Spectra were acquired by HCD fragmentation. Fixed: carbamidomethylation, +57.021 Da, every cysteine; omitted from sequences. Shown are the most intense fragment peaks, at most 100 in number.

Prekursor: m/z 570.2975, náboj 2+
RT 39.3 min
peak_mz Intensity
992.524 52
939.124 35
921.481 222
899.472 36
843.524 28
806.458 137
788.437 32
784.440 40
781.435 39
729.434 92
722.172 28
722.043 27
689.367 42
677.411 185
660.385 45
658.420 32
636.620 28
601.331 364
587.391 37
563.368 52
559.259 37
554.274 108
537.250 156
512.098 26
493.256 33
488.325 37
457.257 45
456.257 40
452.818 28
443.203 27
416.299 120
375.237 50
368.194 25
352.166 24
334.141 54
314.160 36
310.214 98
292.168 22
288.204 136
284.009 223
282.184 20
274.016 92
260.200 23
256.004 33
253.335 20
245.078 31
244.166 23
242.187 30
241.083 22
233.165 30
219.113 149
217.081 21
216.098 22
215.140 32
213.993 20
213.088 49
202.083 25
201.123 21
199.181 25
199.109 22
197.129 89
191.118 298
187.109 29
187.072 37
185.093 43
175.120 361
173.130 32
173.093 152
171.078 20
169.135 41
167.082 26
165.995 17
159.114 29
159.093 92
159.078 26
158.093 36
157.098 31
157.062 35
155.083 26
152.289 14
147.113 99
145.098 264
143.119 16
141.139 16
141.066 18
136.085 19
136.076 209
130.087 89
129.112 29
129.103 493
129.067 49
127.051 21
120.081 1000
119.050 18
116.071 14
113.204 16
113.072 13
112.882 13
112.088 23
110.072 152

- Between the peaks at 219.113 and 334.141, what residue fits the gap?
  For a gap of 115.028, the match is aspartate (D), with residue mass 115.027.

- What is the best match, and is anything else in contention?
  FADENFKLR (99%)

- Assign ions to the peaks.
  - 175.120: y1
- 288.204: y2
- 416.299: y3
- 563.368: y4
- 282.184: y4++
- 677.411: y5
- 806.458: y6
- 921.481: y7
- 992.524: y8
- 219.113: b2
- 334.141: b3
- 158.093: y1-NH3
- 660.385: y5-NH3
- 788.437: y6-H2O
- 191.118: a2
- 112.088: Imm-R-NH3
- 120.081: Imm-F